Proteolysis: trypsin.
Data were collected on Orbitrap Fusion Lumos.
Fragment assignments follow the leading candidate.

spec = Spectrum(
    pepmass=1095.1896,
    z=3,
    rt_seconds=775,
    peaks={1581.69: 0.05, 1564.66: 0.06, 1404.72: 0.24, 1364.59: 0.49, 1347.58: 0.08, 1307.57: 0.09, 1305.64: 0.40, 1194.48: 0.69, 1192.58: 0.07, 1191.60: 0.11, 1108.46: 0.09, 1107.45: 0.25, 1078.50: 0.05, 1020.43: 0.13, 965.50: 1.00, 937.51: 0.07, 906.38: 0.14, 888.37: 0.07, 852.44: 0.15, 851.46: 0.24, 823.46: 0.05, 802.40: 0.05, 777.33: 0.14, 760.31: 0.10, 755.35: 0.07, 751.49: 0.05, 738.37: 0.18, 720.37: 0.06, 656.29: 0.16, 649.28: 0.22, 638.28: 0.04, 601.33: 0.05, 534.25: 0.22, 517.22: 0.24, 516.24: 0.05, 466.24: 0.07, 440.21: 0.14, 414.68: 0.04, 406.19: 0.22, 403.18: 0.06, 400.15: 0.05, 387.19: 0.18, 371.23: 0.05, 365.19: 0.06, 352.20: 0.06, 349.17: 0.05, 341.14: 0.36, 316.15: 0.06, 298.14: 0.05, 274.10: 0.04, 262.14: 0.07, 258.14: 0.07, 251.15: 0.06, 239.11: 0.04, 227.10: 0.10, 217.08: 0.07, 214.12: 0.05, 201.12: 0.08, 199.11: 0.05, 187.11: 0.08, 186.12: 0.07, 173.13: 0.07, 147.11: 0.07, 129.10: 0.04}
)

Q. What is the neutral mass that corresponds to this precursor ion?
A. 3282.547 Da, i.e. (m/z − 1.00728) × 3.

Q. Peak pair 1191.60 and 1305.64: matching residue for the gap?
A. With a residue mass of 114.04, asparagine (N) matches the gap of 114.04.

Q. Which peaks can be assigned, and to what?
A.
129.10: y_1-H2O
147.11: y_1
173.13: a_2
186.12: internal-NV-CO
187.11: internal-VS
199.11: internal-PE-CO
201.12: b_2
214.12: internal-NV
217.08: internal-TD
227.10: internal-PE
239.11: internal-TH
258.14: internal-SLG
262.14: y_2
274.10: internal-SDA
298.14: b_3-H2O
316.15: b_3
341.14: internal-NPE
349.17: y_3
365.19: internal-HLN
371.23: internal-SLGI
387.19: b_4
403.18: internal-TDVS
406.19: y_4
440.21: internal-PENV
466.24: internal-THLN
516.24: y_5-H2O
517.22: y_5-NH3
534.25: y_5
649.28: y_6
656.29: internal-PENVTD
720.37: b_7-H2O
738.37: b_7
760.31: y_7-NH3
777.33: y_7
851.46: b_8
888.37: y_8-H2O
906.38: y_8
937.51: a_9
965.50: b_9
1020.43: y_9
1107.45: y_10
1191.60: b_11
1194.48: y_11
1305.64: b_12
1307.57: y_12
1347.58: y_13-NH3
1364.59: y_13
1404.72: b_13

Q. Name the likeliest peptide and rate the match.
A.
  ISDAITHLNPENVTDVSLGISSNEQDQGSDK | very strong, 99%

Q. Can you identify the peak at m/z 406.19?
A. The signal at m/z 406.19 is annotated y_4: the last 4 residues (GSDK), charge 1+.

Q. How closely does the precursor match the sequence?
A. The calculated m/z equals 1095.1902; accordingly, the error equals -0.6 ppm.

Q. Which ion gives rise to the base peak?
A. The peak at m/z 965.50 is assigned to b_9, which represents the first 9 residues (ISDAITHLN), charge 1+.

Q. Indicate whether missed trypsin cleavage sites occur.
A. None were missed.